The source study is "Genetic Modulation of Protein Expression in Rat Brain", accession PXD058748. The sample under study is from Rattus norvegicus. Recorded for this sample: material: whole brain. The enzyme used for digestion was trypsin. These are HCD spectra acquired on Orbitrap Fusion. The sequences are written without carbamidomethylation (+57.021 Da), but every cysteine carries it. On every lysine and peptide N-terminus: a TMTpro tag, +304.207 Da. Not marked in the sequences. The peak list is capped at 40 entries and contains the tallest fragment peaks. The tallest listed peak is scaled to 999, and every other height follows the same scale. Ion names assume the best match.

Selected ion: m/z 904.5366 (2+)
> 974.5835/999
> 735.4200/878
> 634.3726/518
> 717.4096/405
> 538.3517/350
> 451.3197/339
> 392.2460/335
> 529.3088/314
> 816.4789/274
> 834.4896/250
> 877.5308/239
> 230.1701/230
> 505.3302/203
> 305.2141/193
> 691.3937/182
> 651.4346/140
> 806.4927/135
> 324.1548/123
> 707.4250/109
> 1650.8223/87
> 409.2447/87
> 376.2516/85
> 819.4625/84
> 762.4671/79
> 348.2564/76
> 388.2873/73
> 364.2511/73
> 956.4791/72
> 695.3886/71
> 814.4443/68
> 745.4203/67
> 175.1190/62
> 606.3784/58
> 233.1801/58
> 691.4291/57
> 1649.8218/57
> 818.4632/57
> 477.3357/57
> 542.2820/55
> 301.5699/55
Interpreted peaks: 451.3197 [y1+ +K], 538.3517 [y2+ +S], 651.4346 [y3+ +I], 877.5308 [y5+ +PE], 974.5835 [y6+ +P], 392.2460 [b1+ +S], 505.3302 [b2+ +L], 634.3726 [b3+ +E], 735.4200 [b4+ +T], 834.4896 [b5+ +V], 762.4671 [y4-H2O+], 717.4096 [b4-H2O+], 816.4789 [b5-H2O+], 364.2511 [a1+], 477.3357 [a2+], 606.3784 [a3+], 707.4250 [a4+], 806.4927 [a5+], 324.1548 [int PPE], 305.2141 [intact tag]
Best match: SLETVPPEISK (very high, 99%)
PTMs: only the fixed ones | Chemical formula: C69[13C]14H140N14[15N]4O25 | Monoisotopic mass: 1807.0588 Da | Precursor error: -0.1 ppm | Explained intensity: 75% | Cleavages seen: 9 of 10 | Neutral mass: 1807.059 Da | Order not shown by the fragments: P7-E8